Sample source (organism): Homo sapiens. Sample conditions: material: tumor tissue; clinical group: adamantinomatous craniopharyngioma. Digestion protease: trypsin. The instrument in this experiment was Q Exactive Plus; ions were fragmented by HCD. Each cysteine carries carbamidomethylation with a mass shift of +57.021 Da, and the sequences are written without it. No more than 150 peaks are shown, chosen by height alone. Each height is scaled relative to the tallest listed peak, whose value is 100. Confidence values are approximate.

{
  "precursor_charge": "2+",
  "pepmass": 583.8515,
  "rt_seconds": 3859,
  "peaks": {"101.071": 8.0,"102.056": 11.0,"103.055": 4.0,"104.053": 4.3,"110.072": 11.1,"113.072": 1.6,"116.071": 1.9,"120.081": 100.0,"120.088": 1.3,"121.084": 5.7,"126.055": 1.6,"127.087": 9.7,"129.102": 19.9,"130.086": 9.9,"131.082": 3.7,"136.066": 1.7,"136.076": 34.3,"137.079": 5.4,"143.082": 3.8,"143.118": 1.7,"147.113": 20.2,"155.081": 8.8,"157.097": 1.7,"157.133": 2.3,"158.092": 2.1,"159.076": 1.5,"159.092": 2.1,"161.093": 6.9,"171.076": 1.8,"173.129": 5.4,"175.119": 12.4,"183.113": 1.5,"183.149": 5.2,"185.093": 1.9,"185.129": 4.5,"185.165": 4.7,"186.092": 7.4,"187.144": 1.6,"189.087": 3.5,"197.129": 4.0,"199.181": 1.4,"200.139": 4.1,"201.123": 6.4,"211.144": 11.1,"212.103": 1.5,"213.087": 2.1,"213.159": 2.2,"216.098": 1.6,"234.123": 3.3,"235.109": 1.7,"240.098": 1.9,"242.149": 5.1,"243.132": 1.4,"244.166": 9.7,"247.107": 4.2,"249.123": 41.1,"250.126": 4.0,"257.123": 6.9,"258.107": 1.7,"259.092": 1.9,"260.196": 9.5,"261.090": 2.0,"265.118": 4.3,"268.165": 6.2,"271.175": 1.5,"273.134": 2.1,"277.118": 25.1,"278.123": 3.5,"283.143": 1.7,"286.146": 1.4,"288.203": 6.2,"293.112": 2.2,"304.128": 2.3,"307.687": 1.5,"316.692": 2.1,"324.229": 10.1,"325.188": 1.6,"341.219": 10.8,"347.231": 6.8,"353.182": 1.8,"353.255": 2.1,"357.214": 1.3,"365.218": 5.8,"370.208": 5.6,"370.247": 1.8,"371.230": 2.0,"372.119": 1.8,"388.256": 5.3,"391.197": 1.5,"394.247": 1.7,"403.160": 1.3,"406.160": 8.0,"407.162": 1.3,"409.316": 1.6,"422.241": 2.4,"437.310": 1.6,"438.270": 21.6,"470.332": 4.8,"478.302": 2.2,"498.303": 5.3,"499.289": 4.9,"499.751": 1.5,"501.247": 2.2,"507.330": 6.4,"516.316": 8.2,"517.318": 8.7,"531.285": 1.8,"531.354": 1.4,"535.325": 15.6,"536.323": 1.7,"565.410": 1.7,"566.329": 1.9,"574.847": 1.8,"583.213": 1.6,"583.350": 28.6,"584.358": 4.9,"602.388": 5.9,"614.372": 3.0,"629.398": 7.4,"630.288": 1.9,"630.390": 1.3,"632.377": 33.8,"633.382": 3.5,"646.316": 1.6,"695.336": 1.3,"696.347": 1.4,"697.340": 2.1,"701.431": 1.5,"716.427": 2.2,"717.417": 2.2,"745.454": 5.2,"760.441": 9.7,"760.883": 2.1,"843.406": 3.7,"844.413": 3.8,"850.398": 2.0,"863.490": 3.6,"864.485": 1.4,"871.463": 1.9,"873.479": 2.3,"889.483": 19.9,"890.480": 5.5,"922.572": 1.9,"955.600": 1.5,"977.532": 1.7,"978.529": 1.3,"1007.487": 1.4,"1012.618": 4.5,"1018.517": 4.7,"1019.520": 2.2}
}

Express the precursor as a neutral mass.
1165.688 Da, from (m/z − 1.00728) × 2.

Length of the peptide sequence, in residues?
Residues: 12.

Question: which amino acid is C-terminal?
K, that is, lysine.

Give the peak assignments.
{"147.113": "y1", "244.166": "y2", "341.219": "y3", "438.270": "y4", "316.692": "y6^2", "745.454": "y7", "955.600": "y9", "478.302": "y9^2", "1012.618": "y10", "155.081": "b2", "212.103": "b3", "422.241": "b5", "535.325": "b6", "632.377": "b7", "129.102": "y1-H2O", "130.086": "y1-NH3", "498.303": "y10-NH3^2", "517.318": "b6-H2O", "614.372": "b7-H2O", "127.087": "a2", "394.247": "a5", "507.330": "a6", "574.847": "precursor-H2O^2", "268.165": "GPL internal", "324.229": "PLL internal", "365.218": "PGPL internal", "536.323": "b6 M+1", "633.382": "b7 M+1"}

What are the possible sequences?
1) GPGPLLPPPPPK [high, 99%]
Further peaks fit a co-eluting peptide: FEEMIQQIK, charge 2, m/z 583.30; its peaks: y2 260.196, b2 277.118, y3 388.256, b3 406.160, y4 516.316, y5 629.398, y6 760.441, y7 889.483, y8 1018.517